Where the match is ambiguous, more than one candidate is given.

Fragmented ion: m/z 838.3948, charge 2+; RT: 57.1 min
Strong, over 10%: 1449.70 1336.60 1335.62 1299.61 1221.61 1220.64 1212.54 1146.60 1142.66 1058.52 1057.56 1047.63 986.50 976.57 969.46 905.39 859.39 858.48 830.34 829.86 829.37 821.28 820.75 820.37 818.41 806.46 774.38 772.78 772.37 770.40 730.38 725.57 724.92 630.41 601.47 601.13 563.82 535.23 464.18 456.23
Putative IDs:
  NILDYAQQEHSTEK (confidence 0.99)
Modified residues: none
Explained intensity: 60%
Bond coverage: 9 of 13
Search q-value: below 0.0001
From protein: Myosin motor domain-containing protein (AB1Y20_010655, A0AB34IPD0)
Residues: 721-734
Species: Prymnesium parvum
Precursor neutral mass: 1674.775 Da
Stretches of unproven order: N1-I2, E9-H10, T12-K14
Labelled peaks:
b4 456.23
y4 464.18
y5 or b5-H2O 601.47
y12^2 724.92
y6 730.38
y13-H2O^2 772.37
b7 818.41
p-H2O^2 829.86
p-NH3^2 830.34
y7 858.48
y8-NH3 969.46
y8 986.50
y9 1057.56
y9 13C 1058.52
b10 1212.54
y10 1220.64
y10 13C 1221.61
b11 1299.61
y11 1335.62
y11 13C 1336.60

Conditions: In terms of species, the sample is from Prymnesium parvum. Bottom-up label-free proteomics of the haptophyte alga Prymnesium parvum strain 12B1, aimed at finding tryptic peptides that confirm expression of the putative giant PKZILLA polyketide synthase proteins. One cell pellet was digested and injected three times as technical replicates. Conditions of this sample: strain: 12B1; material: lyophilized cell pellet; extract: tryptic peptides (urea/SDS lysate). The digesting enzyme was trypsin. Instrument = Orbitrap Fusion; fragmentation = CID. Fragments were measured at unit resolution, so match them within 0.5 m/z.